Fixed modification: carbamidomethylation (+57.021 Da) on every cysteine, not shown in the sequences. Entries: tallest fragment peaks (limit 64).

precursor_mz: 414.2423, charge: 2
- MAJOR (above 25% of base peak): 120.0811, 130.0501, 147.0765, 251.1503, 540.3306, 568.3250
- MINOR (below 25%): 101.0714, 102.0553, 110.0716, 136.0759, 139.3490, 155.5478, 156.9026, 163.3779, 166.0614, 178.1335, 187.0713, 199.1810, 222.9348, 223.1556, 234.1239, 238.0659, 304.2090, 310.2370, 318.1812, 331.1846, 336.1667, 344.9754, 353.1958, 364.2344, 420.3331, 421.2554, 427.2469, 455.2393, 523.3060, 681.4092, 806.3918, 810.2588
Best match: LHLGFIQ (prob. 95%)
PTMs: none
Chemical formula: C40H62N10O9
Theoretical neutral mass: 826.4701 Da
Precursor error: -0.1 ppm
Bond coverage: 5 of 6
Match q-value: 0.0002
From protein: Putative RNA-binding protein Luc7-like 1 (LUC7L, Q9NQ29)
Residues: 214-220
Cleavage: one end was not made by the enzyme
Fragment ions: imm. Q 101.07 | imm. H 110.07 | imm. F 120.08 | y1-NH3 130.05 | y1 147.08 | a2 223.16 | b2 251.15 | int(LGF) 318.18 | b3 364.23 | b4 421.26 | int(HLGF) 455.24 | a5 540.33 | b5 568.33 | b6 681.41

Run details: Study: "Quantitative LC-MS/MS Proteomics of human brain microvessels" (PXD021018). Species: Homo sapiens. Recorded for this sample: material: brain microvessels; extract: tryptic peptides (FASP). The protease used was trypsin. MS2 spectra: HCD, acquired on Q Exactive HF.